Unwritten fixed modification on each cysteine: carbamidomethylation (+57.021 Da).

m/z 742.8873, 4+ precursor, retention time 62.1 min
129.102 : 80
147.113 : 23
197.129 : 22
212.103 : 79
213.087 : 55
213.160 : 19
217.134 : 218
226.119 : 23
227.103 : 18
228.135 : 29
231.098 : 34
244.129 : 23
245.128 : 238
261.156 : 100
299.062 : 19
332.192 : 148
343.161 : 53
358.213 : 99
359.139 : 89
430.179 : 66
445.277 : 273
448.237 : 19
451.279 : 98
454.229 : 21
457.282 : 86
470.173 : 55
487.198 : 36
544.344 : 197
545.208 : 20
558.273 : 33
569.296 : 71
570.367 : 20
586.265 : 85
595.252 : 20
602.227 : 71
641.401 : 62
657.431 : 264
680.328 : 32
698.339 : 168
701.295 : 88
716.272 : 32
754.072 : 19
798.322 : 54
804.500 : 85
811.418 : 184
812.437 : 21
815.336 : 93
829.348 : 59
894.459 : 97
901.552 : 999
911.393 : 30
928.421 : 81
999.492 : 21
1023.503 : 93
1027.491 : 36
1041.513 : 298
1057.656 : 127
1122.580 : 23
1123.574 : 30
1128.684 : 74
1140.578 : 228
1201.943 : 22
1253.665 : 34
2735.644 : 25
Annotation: y(1) 147.11, y(2) 261.16, y(3) 332.19, y(4) 445.28, y(5) 544.34, y(6) 657.43, y(7) 804.50, y(8) 901.55, y(8)(2+) 451.28, y(11) 1128.68, b(6) 569.30, b(7) 698.34, b(8) 811.42, b(10) 1041.51, b(11) 1140.58, b(12) 1253.67, y(1)-H2O 129.10, y(2)-NH3 244.13, b(7)-H2O 680.33, b(9)-H2O 894.46, b(10)-H2O 1023.50, b(11)-H2O 1122.58, internal VP 197.13, internal PN 212.10, internal DP 213.09, internal VL 213.16, internal PF-CO 217.13, internal PE 227.10, internal LN 228.14, internal TE 231.10, internal PF 245.13, internal LND 343.16, internal PFL 358.21, internal PNM(ox) 359.14, internal PNM(ox)A 430.18, internal VPFL 457.28, internal PNM(ox)AG 487.20, internal PFLVL 570.37, internal PNM(ox)AGV 586.27, internal PFLVLA 641.40
Sequence: LPESAAELTEVLNDPNM(ox)AGVPFLVLANK
Confidence in the match: 99%
Precursor error: -2.1 ppm
Intensity explained: 83%
Bonds covered: 15 of 27
Protein's organism: Homo sapiens
Order not fixed by the main ion series: L1-A6, T9-E10, N13-M17, A18-V20

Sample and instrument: The sample material stems from Homo sapiens. Digestion was done with trypsin. Dissociation method: HCD.